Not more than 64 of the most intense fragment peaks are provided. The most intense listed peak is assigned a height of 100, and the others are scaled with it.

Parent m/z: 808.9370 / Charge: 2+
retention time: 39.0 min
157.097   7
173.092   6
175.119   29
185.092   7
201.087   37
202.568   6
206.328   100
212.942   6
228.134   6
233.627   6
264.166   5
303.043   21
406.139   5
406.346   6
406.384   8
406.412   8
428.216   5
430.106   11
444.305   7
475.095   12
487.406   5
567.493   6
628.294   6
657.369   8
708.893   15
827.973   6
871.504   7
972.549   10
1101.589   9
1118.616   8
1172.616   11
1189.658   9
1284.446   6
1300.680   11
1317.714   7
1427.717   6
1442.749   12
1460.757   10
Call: AEVGAAETTLTELRR
Match confidence: 99%
Modifications: none
Molecular formula: C67H117N21O25
Monoisotopic mass: 1615.8529 Da
Mass error: +4.0 ppm
Matched intensity: 44%
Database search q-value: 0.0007
Protein's organism: Homo sapiens
Specificity: one end was not made by the enzyme
Peak identities:
157.097   7 (int VG)
173.092   6 (a2)
175.119   29 (y1)
185.092   7 (none)
201.087   37 (b2)
202.568   6 (none)
206.328   100 (none)
212.942   6 (none)
228.134   6 (int VGA)
233.627   6 (none)
264.166   5 (none)
303.043   21 (none)
406.139   5 (none)
406.346   6 (none)
406.384   8 (none)
406.412   8 (none)
428.216   5 (b5)
430.106   11 (none)
444.305   7 (y3)
475.095   12 (none)
487.406   5 (none)
567.493   6 (none)
628.294   6 (b7)
657.369   8 (y5-NH3)
708.893   15 (y13²⁺)
827.973   6 (none)
871.504   7 (y7-NH3)
972.549   10 (y8-NH3)
1101.589   9 (y9-NH3)
1118.616   8 (y9)
1172.616   11 (none)
1189.658   9 (y10)
1284.446   6 (none)
1300.680   11 (y12-NH3)
1317.714   7 (y12)
1427.717   6 (none)
1442.749   12 (b14)
1460.757   10 (none)

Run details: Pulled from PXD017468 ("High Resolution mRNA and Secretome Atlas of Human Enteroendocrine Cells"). Sample species: Homo sapiens. Conditioned medium collected 24 h after 10 µM forskolin stimulation; 10 kDa filtrate peptides desalted by C18 and SCX STAGE tips; nano-LC on Poroshell C18 (95 min gradient), Orbitrap HF-X, data-dependent top-15 HCD. Recorded for this sample: material: organoid conditioned medium; treatment: forskolin; dose: 10 µM; time: 24 h secretion after 5 days differentiation; extract: 10 kDa filtrate, endogenous peptides. Enzyme used for proteolysis: trypsin. Fragmentation | HCD.